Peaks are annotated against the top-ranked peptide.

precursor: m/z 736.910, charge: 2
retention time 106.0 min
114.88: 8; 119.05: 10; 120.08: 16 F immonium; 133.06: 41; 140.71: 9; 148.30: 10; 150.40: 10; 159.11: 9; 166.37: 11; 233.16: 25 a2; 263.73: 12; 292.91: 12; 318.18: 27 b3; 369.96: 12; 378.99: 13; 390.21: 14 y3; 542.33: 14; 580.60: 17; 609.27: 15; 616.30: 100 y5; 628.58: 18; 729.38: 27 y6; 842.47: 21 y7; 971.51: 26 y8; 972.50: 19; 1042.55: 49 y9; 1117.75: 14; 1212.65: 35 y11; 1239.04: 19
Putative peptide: FIGLAELIPEQSR, 0.99
Modifications: none
Chemical formula: C67H109N17O20
Calculated mass: 1471.8035 Da
Explained intensity: 55%
Cleavages seen: 8 of 12
Observed mass: 1471.805 Da
Order taken from the database: F1-I2, P9-E10, Q11-R13

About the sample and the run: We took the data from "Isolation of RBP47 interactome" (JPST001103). The sample derives from Arabidopsis thaliana. Sample details: material: leaf; extract: anti-GFP immunoprecipitate, on-bead tryptic digest. Protease: trypsin. Analysis was carried out on LTQ Orbitrap.